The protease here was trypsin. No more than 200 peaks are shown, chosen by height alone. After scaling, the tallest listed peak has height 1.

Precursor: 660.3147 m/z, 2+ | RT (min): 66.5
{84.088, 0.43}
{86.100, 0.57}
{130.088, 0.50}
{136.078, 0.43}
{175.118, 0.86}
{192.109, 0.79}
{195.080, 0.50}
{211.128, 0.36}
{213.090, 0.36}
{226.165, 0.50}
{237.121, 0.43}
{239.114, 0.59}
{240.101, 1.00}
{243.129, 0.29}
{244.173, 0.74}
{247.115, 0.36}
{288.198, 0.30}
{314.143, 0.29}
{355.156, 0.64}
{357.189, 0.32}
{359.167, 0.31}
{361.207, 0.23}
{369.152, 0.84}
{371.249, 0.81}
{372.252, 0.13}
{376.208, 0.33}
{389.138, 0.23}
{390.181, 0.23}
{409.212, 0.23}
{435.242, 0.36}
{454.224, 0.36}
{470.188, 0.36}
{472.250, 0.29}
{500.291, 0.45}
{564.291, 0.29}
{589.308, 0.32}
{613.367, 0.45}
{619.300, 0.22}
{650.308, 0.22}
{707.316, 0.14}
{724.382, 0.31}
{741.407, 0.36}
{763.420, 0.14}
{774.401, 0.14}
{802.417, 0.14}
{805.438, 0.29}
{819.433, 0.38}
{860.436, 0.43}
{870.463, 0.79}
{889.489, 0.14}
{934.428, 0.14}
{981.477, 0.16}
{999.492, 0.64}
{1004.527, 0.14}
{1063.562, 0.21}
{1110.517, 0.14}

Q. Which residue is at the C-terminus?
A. Arginine (R)

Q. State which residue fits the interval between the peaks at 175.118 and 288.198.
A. That is a gap of 113.080, so it matches leucine or isoleucine (L/I) (residue mass 113.084).

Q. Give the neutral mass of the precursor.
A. The expression (m/z − 1.00728) × 2 evaluates to 1318.615 Da.

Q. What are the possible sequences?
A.
1. QQEEQLEM(+15.99)LR - firm, 99%

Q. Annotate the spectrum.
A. 175.118 y1, 288.198 y2, 435.242 y3, 564.291 y4, 805.438 y6, 500.291 y4-CH4SO, 239.114 b2-H2O, 240.101 b2-NH3, 86.100 imm L/I

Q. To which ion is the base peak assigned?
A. The signal at m/z 240.101 is annotated b2-NH3: the first 2 residues (QQ), charge 1+ after loss of ammonia.

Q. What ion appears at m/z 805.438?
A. Ion y6 is the peak at m/z 805.438: the last 6 residues (QLEMLR), charge 1+.

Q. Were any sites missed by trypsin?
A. It has none.